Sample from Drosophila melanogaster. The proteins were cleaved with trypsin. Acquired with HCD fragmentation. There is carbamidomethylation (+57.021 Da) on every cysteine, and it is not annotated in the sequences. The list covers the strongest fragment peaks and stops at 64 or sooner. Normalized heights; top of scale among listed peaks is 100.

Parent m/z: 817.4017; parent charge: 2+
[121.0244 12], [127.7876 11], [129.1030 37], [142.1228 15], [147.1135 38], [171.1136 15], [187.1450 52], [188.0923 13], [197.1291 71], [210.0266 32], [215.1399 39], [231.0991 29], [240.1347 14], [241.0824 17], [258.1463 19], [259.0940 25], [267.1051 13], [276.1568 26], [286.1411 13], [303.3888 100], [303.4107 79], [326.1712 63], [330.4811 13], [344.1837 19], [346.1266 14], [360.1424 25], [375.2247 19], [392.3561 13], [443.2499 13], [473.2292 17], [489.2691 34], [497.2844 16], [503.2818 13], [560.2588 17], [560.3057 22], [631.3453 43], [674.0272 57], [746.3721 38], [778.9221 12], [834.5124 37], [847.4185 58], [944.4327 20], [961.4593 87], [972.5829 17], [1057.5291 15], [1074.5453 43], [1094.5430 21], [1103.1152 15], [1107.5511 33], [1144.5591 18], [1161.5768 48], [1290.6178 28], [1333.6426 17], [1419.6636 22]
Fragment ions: {"147.1135": "y1", "276.1568": "y2", "375.2247": "y3", "489.2691": "y4", "560.3057": "y5", "631.3453": "y6", "746.3721": "y7", "847.4185": "y8", "961.4593": "y9", "1074.5453": "y10", "1161.5768": "y11", "1290.6178": "y12", "1419.6636": "y13", "215.1399": "b2", "344.1837": "b3", "473.2292": "b4", "560.2588": "b5", "129.1030": "y1-H2O", "258.1463": "y2-H2O", "944.4327": "y9-NH3", "1057.5291": "y10-NH3", "1144.5591": "y11-NH3", "197.1291": "b2-H2O", "326.1712": "b3-H2O", "187.1450": "a2", "231.0991": "int(TE)", "241.0824": "int(EE-H2O)", "259.0940": "int(EE)", "346.1266": "int(EES)", "360.1424": "int(TEE)"}
Best hit: LTEESLNTDAANVEK
Reliability: 99%
Formula: C67H112N18O29; Mass error: +2.8 ppm; Protein: HDC05827 (Dmel\CG34228, Q6IGN6); Order not shown by the fragments: L1-T2